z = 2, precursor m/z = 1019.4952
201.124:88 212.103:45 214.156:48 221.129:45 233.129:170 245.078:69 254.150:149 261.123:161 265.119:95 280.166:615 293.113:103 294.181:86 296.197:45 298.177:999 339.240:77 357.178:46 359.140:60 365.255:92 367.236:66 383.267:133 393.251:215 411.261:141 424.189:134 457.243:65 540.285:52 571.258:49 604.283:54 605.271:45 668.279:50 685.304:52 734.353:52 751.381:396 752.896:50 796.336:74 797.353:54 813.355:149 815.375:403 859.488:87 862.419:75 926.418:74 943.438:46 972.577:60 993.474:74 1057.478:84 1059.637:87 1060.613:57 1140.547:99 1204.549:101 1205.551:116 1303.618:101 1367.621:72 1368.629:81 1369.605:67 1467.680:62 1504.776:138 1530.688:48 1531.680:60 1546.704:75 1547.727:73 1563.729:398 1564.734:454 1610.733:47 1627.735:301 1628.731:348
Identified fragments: 294.181 (y2 +FK), 457.243 (y3 +Y), 604.283 (y4 +M[Oxidation]), 815.375 (y6 +PN), 943.438 (y7 +Q), 1057.478 (y8 +N), 1204.549 (y9 +F), 1367.621 (y10 +Y), 1530.688 (y11 +Y), 1627.735 (y12 +P), 298.177 (b3 +PVT), 411.261 (b4 +L), 540.285 (y4-CH4SO), 751.381 (y6-CH4SO), 926.418 (y7-NH3), 1140.547 (y9-CH4SO), 280.166 (b3-H2O), 393.251 (b4-H2O), 1303.618 (b11-NH3), 1563.729 (b13-H2O), 1564.734 (b13-NH3), 383.267 (a4), 201.124 (VT internal), 212.103 (PN internal), 233.129 (PY-CO internal), 261.123 (PY internal), 359.140 (PNM[Oxidation] internal), 424.189 (PYY internal), 571.258 (PYYF internal), 685.304 (PYYFN internal), 813.355 (PYYFNQ internal), 1205.551 (y9 iso1), 1368.629 (y10 iso1), 1531.680 (y11 iso1), 1628.731 (y12 iso1)
Plausible peptides:
- PVTLPYYFNQPNM[Oxidation]YFK (confidence 99%)
PTMs: oxidation on M13
Explained intensity: 76%
Cleavages seen: 11 of 15
Protein match: Arylphorin (LOC113516268, Q24995)
Order not fixed by the main ion series: P1-T3, P11-N12, F15-K16

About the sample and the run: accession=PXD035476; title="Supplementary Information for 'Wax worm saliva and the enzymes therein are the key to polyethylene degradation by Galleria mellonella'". Sample source (organism): Galleria mellonella. Experimental condition: material: saliva; time: larva; medium: beeswax. Cleaved with trypsin. Instrument for these spectra: Q Exactive HF.